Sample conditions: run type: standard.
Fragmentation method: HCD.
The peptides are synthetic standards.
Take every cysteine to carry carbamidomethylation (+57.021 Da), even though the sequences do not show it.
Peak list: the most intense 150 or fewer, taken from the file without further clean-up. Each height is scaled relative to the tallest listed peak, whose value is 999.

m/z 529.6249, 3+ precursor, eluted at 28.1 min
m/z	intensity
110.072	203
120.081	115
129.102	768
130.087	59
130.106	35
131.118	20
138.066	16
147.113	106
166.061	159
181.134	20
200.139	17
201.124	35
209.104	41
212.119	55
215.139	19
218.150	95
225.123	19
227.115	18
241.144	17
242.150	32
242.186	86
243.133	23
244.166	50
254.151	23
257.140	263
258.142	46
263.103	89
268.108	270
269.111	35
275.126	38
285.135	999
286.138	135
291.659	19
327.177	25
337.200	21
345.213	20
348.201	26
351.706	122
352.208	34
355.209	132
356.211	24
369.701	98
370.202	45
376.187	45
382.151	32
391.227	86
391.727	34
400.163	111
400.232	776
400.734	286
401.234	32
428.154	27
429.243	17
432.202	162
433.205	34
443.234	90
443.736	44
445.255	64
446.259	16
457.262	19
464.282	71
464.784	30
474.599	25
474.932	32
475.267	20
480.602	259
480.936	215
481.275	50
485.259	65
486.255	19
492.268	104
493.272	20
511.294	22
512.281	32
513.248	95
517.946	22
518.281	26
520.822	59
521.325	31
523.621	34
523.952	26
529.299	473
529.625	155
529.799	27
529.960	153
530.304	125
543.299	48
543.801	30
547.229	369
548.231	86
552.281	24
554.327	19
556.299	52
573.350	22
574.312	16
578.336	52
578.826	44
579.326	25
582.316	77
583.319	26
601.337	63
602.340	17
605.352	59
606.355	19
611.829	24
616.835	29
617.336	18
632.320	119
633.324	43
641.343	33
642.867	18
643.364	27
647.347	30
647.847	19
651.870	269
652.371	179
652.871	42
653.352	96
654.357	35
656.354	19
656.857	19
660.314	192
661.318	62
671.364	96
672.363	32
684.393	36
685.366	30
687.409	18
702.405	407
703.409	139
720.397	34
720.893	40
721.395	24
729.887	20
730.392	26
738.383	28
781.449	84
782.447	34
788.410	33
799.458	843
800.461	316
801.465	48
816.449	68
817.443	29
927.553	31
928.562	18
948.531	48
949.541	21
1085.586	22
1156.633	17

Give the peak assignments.
285.135 (b(2)), 799.458 (y(7)), 400.232 (y(7)(2+)), 129.102 (y(1)-H2O), 702.405 (y(6)), 547.229 (b(4)), 800.461 (y(7) isotope), 400.734 (y(7)(2+) isotope), 651.870 (y(11)(2+)), 257.140 (a(2)), 480.602 (y(12)(3+)), 480.936 (y(12)(3+) isotope), 110.072 (Imm-H), 660.314 (b(5)), 652.371 (y(11)(2+) isotope), 432.202 (b(3)), 529.625 (parent(3+)), 529.960 (parent(3+) isotope), 703.409 (y(6) isotope), 286.138 (b(2) isotope), 355.209 (y(3)), 351.706 (y(6)(2+)), 632.320 (a(5)), 120.081 (Imm-F), 400.163 (internal HFD), 147.113 (y(1)), 492.268 (y(4)), 653.352 (internal PPLHHA), 218.150 (y(2)), 513.248 (internal HFDI), 443.234 (b(7)(2+)), 263.103 (internal FD), 242.186 (internal IK), 548.231 (b(4) isotope), 582.316 (internal PPLHH), 464.282 (y(8)(2+)), 485.259 (internal PLHH), 445.255 (internal PPLH), 661.318 (b(5) isotope), 605.352 (y(5)), 520.822 (y(9)(2+)), 130.087 (y(1)-NH3), 578.336 (y(10)(2+)), 556.299 (internal PLHHA), 481.275 (y(12)(3+) 2nd isotope), 801.465 (y(7) 2nd isotope), 258.142 (a(2) isotope), 376.187 (internal FDI), 443.736 (b(7)(2+) isotope), 633.324 (a(5) isotope), 652.871 (y(11)(2+) 2nd isotope), 209.104 (internal HA), 720.893 (y(12)(2+) isotope), 275.126 (internal HH), 654.357 (internal PPLHHA isotope), 130.106 (y(1)-H2O isotope), 201.124 (y(2)-NH3), 352.208 (y(6)(2+) isotope), 523.621 (parent-H2O(3+)), 720.397 (y(12)(2+)), 433.205 (b(3) isotope), 788.410 (b(6)), 401.234 (y(7)(2+) 2nd isotope), 927.553 (y(8)), 521.325 (y(9)(2+) isotope), 464.784 (y(8)(2+) isotope), 685.366 (b(11)(2+)), 616.835 (b(10)(2+)), 643.364 (y(11)-H2O(2+) isotope), 348.201 (internal PLH), 523.952 (parent-H2O(3+) isotope), 583.319 (internal PPLHH isotope), 356.211 (y(3) isotope), 721.395 (y(12)(2+) 2nd isotope), 337.200 (y(3)-H2O), 493.272 (y(4) isotope), 606.355 (y(5) isotope), 928.562 (y(8) isotope), 642.867 (y(11)-H2O(2+)), 617.336 (b(10)(2+) isotope), 200.139 (y(2)-H2O), 446.259 (internal PPLH isotope)

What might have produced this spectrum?
FHFDIKPPLHHAK
Estimated confidence: 99%